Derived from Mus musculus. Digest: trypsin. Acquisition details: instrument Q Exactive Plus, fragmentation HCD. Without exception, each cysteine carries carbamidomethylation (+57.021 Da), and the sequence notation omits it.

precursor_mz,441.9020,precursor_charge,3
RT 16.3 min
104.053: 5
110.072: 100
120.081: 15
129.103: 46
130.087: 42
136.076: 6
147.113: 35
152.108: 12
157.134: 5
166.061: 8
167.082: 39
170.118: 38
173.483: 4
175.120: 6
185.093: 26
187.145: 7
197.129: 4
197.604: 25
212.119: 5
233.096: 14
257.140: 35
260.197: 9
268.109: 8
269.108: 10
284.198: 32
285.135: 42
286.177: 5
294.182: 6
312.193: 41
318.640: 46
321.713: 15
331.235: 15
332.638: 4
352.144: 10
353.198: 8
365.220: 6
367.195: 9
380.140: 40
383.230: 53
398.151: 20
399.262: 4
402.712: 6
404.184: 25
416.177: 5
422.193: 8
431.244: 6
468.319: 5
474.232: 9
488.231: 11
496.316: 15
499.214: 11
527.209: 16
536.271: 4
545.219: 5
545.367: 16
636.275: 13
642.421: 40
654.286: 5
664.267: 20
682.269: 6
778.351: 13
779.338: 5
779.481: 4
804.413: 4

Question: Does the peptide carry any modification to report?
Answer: Yes: hydroxyisobutyrylation on K7.

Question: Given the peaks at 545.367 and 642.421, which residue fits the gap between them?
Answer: It works out to 97.054, which fits proline (P) (residue mass 97.053).

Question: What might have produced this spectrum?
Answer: EMHFHPK[+86.0368]ALK (probable)

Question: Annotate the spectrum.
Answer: immonium M at 104.053 | immonium H at 110.072 | immonium F at 120.081 | y1-H2O at 129.103 | y1-NH3 at 130.087 | y1 at 147.113 | a2 at 233.096 | y2 at 260.197 | y5²⁺ at 321.713 | y3 at 331.235 | b5-H2O²⁺ at 332.638 | b3-H2O at 380.140 | internal-PK[+86.0368]A at 383.230 | b3 at 398.151 | internal-K[+86.0368]AL at 399.262 | internal-MHF at 416.177 | internal-HFH at 422.193 | b7-H2O²⁺ at 488.231 | internal-PK[+86.0368]AL at 496.316 | b4-H2O at 527.209 | b4 at 545.219 | y4 at 545.367 | y5 at 642.421 | b5-H2O at 664.267 | b6 at 779.338 | y6 at 779.481

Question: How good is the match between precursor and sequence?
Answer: Expected m/z 441.9008; deviation +2.7 ppm.

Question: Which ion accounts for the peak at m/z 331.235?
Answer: m/z 331.235 = y3; the last 3 residues (ALK), charge 1+.

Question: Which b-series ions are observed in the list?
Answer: b3, b4 and b6.

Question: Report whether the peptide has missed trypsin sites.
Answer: No missed sites.